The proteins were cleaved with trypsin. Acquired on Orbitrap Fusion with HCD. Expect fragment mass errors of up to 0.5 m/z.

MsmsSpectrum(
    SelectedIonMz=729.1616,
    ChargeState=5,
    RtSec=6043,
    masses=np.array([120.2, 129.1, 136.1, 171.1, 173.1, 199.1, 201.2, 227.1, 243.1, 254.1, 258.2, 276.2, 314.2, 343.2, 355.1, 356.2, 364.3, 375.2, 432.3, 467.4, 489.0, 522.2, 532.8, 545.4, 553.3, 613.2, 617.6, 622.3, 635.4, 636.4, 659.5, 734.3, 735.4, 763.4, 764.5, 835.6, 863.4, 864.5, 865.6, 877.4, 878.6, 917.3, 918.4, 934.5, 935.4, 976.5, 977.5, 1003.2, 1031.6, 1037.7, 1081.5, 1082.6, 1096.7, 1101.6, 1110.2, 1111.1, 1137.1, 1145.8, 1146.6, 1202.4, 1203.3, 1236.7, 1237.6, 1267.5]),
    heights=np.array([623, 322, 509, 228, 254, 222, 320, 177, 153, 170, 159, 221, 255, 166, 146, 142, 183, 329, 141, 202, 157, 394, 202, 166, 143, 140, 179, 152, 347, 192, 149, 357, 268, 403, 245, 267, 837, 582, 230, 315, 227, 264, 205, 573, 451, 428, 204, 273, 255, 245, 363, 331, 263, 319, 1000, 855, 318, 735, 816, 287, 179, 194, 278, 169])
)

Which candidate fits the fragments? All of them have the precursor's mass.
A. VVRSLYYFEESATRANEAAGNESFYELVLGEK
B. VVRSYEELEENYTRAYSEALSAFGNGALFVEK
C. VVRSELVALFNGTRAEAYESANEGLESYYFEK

VVRSYEELEENYTRAYSEALSAFGNGALFVEK, candidate B.

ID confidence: 0.99
Annotated peaks: imm. F 120.2 | y1-H2O 129.1 | imm. Y 136.1 | a2 171.1 | b2 199.1 | y2-H2O 258.2 | y2 276.2 | b3 355.1 | y3 375.2 | b7++ 432.3 | b8++ 489.0 | y4 522.2 | b9++ 553.3 | y5 635.4 | b6 734.3 | y7 763.4 | y7 13C 764.5 | b7 863.4 | b7 13C 864.5 | y8 877.4 | y8 13C 878.6 | y9 934.5 | b8 976.5 | b8 13C 977.5 | b27+++ 1003.2 | y10 1081.5 | y29+++ 1096.7 | b18++ 1110.2 | b19++ 1145.8 | b20++ 1202.4 | b21-H2O++ 1236.7